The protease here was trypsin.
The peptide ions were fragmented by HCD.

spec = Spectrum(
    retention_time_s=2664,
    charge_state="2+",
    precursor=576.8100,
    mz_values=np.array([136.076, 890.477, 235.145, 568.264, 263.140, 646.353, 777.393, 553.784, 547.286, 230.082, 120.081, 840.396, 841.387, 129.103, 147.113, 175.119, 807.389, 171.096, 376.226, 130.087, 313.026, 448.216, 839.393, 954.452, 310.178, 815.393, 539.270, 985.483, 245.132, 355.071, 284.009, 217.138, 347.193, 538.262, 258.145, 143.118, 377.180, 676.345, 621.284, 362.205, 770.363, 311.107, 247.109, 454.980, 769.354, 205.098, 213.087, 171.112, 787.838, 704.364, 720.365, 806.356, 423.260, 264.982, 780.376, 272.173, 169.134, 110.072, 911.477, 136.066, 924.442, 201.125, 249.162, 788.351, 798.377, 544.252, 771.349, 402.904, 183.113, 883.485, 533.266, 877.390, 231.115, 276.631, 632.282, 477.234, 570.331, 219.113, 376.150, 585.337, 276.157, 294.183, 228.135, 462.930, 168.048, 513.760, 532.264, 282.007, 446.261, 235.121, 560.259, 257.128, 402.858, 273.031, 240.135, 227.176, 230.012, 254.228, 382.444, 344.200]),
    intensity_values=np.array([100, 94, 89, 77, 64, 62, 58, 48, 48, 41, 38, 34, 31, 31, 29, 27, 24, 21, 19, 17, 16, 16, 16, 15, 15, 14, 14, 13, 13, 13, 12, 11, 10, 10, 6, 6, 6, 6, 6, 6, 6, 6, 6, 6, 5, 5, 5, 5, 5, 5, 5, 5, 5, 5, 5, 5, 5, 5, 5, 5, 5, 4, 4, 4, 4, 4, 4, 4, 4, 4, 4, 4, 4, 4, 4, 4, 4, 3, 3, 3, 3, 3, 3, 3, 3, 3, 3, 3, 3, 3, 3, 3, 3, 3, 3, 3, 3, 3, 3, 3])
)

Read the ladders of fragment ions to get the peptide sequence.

The precursor's neutral mass is 1151.605 Da, given m/z 576.8100 and charge 2+.

y ladder, read from the C-terminal end, beginning with water plus a proton (19.018):
y1 175.119: +156.101 = R
y3 377.180: +202.061 = a gap that could be A + M, or D + S
y4 448.216: +71.036 = A
y5 547.286: +99.070 = V
y6 646.353: +99.067 = V
y7 777.393: +131.040 = M
y8 890.477: +113.084 = L/I
From: last y ion; to: whole peptide (MH+); difference: 262.14 = a gap that could be V + Y

Starting from a proton (1.007), the b series reads from the N-terminus:
b2 263.140: +262.133 = a gap that could be V + Y
b3 376.226: +113.086 = L/I

The steps fix [262.133]LMVVA[202.061]R, where a mass stands for residues that they leave open. L stands for leucine or isoleucine, which have the same mass.

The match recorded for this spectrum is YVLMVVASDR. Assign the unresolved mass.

YV weighs 262.132, for the gap of 262.133.
SD weighs 202.059, for the gap of 202.061.
Total: 1151.601 Da calculated, 1151.605 Da from the precursor.

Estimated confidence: firm, 99%
Ion assignments:
175.12  y(1)
377.18  y(3)
448.22  y(4)
547.29  y(5)
646.35  y(6)
777.39  y(7)
890.48  y(8)
263.14  b(2)
376.23  b(3)
245.13  b(2)-H2O
235.15  a(2)
143.12  internal VA-CO
171.11  internal VA
231.12  internal MV
240.14  internal VAS-H2O
258.15  internal VAS
344.20  internal VLM
136.08  imm. Y